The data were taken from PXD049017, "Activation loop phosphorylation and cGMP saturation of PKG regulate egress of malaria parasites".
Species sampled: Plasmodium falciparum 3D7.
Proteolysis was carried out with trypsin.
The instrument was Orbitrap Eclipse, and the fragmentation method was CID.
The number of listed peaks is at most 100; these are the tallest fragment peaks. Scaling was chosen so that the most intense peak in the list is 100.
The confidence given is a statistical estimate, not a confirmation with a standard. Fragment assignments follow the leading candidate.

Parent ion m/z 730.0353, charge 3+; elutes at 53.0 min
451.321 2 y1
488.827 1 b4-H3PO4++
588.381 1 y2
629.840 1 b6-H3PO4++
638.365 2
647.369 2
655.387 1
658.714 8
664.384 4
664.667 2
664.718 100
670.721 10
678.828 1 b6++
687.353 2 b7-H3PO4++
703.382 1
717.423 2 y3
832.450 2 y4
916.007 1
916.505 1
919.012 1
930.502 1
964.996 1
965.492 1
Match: (+304.21)-LK(+304.21)GS(+79.97)S(+79.97)DDEHK(+304.21) - 0.90
Mods: a TMTpro tag on the N-terminus, a TMTpro tag on K2, phosphorylation on S4, phosphorylation on S5 and a TMTpro tag on K10
Elemental formula: C69[13C]21H151N17[15N]6O34P2
Calculated monoisotopic mass: 2187.0796 Da
Intensity explained: 8%
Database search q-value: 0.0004
Protein: NLI interacting factor-like phosphatase, putative (PF3D7_0515900, Q8I3U9)
Position in protein: 305-314